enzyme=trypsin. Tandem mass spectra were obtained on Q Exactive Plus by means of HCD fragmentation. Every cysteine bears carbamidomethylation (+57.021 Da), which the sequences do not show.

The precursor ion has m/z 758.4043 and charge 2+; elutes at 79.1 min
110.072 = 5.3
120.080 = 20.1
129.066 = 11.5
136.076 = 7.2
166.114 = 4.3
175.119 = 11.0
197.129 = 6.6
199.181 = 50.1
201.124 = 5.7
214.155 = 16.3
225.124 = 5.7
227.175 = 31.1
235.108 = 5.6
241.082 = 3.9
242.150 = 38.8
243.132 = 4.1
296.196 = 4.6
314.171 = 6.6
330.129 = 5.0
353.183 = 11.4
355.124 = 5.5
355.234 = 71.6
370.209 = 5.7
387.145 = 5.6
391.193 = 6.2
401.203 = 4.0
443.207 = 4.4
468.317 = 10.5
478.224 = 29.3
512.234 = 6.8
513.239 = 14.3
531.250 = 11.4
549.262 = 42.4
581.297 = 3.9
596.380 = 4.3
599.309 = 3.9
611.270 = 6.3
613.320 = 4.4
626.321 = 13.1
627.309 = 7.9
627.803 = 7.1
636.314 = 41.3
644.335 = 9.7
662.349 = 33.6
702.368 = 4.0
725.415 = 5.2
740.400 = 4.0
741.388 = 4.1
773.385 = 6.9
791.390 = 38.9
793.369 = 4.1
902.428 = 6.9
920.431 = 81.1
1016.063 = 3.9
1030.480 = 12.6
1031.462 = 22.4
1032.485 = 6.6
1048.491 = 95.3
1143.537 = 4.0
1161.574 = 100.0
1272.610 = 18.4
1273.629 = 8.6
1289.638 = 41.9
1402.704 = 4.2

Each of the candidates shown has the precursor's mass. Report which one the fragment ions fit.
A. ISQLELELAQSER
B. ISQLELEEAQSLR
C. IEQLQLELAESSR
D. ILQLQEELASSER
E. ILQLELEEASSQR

Candidate D.

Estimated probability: 0.99
Explained peaks: 175.119: y_1+, 199.181: a_2+, 214.155: internal-LQ-CO, 225.124: internal-EL-H2O, 227.175: b_2+, 242.150: internal-LQ, 243.132: internal-EL, 314.171: internal-ELA, 355.234: b_3+, 370.209: internal-QLQ, 391.193: y_3+, 401.203: internal-ELAS, 468.317: b_4+, 478.224: y_4+, 531.250: y_5-H2O+, 549.262: y_5+, 581.297: y_10++, 596.380: b_5+, 636.314: y_11-H2O++, 644.335: y_6-H2O+, 662.349: y_6+, 725.415: b_6+, 773.385: y_7-H2O+, 791.390: y_7+, 902.428: y_8-H2O+, 920.431: y_8+, 1030.480: y_9-H2O+, 1031.462: y_9-NH3+, 1048.491: y_9+, 1161.574: y_10+, 1272.610: y_11-NH3+, 1289.638: y_11+, 1402.704: y_12+